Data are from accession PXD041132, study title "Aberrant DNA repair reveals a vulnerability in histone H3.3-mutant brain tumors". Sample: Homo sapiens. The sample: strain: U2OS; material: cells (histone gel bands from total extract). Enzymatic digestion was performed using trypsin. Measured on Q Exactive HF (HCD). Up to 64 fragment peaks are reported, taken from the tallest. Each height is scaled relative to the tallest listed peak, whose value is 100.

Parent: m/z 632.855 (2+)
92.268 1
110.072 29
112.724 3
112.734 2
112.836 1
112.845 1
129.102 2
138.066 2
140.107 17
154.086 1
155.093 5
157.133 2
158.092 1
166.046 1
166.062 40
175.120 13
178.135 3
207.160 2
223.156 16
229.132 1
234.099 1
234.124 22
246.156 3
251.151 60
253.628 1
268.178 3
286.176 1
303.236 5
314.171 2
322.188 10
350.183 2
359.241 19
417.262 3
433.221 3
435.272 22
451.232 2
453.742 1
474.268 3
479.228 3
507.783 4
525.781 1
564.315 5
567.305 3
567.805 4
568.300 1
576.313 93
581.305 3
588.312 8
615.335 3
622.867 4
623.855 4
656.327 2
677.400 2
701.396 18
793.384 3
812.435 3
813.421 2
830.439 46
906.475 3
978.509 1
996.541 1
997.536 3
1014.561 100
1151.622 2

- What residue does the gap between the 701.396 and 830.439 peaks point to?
  The peaks are 129.043 apart, matching glutamate (E) with residue mass 129.043.

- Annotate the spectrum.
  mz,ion
175.120,y1 +R
246.156,y2 +A
359.241,y3 +L
474.268,y4 +D
588.312,y5 +N
701.396,y6 +L
830.439,y7 +E
1014.561,y8 +K[Propionyl]
507.783,y8++
1151.622,y9 +H
576.313,y9++
251.151,b2 +IH
435.272,b3 +K[Propionyl]
564.315,b4 +E
677.400,b5 +L
906.475,b7 +ND
453.742,b7++
158.092,y1-NH3
229.132,y2-NH3
812.435,y7-H2O
996.541,y8-H2O
997.536,y8-NH3
567.305,y9-H2O++
567.805,y9-NH3++
417.262,b3-H2O
223.156,a2
623.855,prec-H2O++
286.176,K[Propionyl]E-CO internal
314.171,K[Propionyl]E internal
322.188,HK[Propionyl] internal
433.221,HK[Propionyl]E-H2O internal
451.232,HK[Propionyl]E internal
110.072,H immonium

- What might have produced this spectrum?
  IHK[Propionyl]ELNDLAR - high

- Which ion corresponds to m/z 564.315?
  m/z 564.315 represents b4, namely the first 4 residues (IHKE), charge 1+.

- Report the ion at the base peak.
  m/z 1014.561, ion y8, the last 8 residues (KELNDLAR), charge 1+.

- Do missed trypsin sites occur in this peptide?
  No site was missed.

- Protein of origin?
  Ubiquitin-conjugating enzyme E2 D2 (UBE2D2, P62837), residues 6 to 15.